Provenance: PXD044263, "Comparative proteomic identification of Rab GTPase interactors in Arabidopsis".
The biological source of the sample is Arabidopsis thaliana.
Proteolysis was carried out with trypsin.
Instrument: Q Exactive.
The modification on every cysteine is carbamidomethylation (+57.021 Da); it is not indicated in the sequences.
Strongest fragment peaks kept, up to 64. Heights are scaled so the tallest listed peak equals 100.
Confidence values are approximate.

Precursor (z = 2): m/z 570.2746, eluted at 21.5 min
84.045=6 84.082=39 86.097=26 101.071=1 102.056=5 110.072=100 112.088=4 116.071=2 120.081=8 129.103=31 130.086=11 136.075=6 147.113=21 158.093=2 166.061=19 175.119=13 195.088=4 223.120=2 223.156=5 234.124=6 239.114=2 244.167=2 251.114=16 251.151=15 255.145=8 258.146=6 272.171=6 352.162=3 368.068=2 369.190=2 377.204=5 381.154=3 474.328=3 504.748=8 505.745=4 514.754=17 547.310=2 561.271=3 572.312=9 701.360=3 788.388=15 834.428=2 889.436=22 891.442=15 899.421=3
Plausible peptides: {"[Acetyl]-AHTSESVNPR": 0.99}
Molecular formula: C46H74N16O18
Calculated monoisotopic mass: 1138.5367 Da
Explained intensity: 47%
Backbone bonds with an ion: 6 of 9
Measured neutral mass: 1138.535 Da
Ion assignments:
84.045=6(imm(E-H2O)) 84.082=39(?) 86.097=26(?) 101.071=1(?) 102.056=5(imm(E)) 110.072=100(imm(H)) 112.088=4(imm(R-NH3)) 116.071=2(?) 120.081=8(?) 129.103=31(?) 130.086=11(?) 136.075=6(?) 147.113=21(?) 158.093=2(y1-NH3) 166.061=19(?) 175.119=13(y1) 195.088=4(?) 223.120=2(a2) 223.156=5(?) 234.124=6(?) 239.114=2(internal HT) 244.167=2(?) 251.114=16(b2) 251.151=15(?) 255.145=8(y2-NH3) 258.146=6(?) 272.171=6(y2) 352.162=3(b3) 368.068=2(?) 369.190=2(y3-NH3) 377.204=5(?) 381.154=3(?) 474.328=3(?) 504.748=8(y9-H2O^2) 505.745=4(?) 514.754=17(?) 547.310=2(?) 561.271=3(precursor-H2O^2) 572.312=9(y5) 701.360=3(y6) 788.388=15(y7) 834.428=2(?) 889.436=22(y8) 891.442=15(?) 899.421=3(?)